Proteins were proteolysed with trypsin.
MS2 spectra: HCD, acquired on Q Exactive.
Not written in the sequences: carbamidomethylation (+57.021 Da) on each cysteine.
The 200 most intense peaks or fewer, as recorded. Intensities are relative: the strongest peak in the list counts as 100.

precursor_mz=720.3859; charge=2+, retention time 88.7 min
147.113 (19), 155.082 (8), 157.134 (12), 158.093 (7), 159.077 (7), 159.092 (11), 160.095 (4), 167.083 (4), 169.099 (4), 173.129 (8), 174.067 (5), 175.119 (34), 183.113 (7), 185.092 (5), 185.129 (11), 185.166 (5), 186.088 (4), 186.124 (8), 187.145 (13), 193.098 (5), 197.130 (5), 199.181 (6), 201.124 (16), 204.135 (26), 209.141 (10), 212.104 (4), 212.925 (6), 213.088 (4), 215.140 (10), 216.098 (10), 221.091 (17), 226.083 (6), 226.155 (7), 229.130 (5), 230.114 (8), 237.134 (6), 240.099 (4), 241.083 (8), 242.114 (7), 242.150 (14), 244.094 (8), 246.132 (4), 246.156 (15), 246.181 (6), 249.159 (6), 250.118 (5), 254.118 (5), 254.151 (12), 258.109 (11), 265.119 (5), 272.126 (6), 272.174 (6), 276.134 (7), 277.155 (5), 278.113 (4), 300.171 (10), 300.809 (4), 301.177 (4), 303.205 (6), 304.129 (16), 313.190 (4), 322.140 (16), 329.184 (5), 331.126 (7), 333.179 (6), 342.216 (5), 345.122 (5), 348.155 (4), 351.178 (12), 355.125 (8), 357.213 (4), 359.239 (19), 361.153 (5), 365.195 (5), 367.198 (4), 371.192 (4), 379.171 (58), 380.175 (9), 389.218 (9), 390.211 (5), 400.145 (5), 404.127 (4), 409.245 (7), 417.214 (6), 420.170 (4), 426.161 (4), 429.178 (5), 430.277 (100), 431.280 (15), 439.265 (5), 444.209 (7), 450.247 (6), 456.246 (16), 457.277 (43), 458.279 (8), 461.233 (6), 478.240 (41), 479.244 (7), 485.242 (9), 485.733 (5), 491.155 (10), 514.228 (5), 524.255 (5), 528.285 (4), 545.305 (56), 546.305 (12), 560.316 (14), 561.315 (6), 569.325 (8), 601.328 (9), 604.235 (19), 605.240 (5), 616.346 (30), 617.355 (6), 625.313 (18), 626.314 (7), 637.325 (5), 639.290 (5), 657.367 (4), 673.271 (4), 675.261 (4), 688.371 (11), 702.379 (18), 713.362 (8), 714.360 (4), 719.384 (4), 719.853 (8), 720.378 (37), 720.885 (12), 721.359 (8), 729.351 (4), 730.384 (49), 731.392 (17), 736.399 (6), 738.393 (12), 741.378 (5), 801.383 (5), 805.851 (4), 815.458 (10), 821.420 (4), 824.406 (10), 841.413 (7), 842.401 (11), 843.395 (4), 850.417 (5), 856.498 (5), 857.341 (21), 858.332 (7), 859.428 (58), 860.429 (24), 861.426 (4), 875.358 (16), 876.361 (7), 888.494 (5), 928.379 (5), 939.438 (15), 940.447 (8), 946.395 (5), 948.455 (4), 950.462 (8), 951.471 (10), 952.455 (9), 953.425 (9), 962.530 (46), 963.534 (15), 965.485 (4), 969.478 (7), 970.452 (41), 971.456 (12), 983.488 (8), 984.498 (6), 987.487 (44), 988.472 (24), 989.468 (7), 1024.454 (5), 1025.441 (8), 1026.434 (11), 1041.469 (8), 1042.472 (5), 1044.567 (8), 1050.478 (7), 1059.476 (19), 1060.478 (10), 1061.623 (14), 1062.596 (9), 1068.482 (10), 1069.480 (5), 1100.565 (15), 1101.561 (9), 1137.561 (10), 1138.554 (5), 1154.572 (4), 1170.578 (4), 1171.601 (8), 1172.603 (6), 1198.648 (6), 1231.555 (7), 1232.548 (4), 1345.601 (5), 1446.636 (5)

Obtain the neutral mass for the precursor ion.
Neutral mass = 2 × (m/z − 1.00728) = 1438.757 Da.

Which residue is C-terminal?
K = lysine.

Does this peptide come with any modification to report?
Yes, this peptide has acetylation on the N-terminus.

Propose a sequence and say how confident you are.
[Acetyl]-AQHVFLTGSPGVGK - 99%

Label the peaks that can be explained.
379.171 [b3], 962.530 [y10], 457.277 [y5], 478.240 [b4], 204.135 [y2], 147.113 [y1], 625.313 [b5], 702.379 [y8], 963.534 [y10 13C], 254.151 [internal PGV], 351.178 [a3], 738.393 [b6], 815.458 [y9], 1137.561 [b11], 380.175 [b3 13C], 601.328 [y7], 1044.567 [y11-NH3], 458.279 [y5 13C], 983.488 [b9], 186.124 [y2-H2O], 626.314 [b5 13C], 479.244 [b4 13C], 242.114 [b2], 984.498 [b9 13C], 1198.648 [y12], 450.247 [a4], 303.205 [y3], 365.195 [internal QHV], 342.216 [y4-H2O], 965.485 [b9-H2O], 821.420 [b7-H2O]

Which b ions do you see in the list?
b2, b3, b4, b5, b6, b9 and b11.

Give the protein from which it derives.
AAA+ ATPase domain-containing protein (Ntpcr, A6KJ39), residues 4 to 17.

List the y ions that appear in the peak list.
y1, y2, y3, y5, y7, y8, y9, y10 and y12.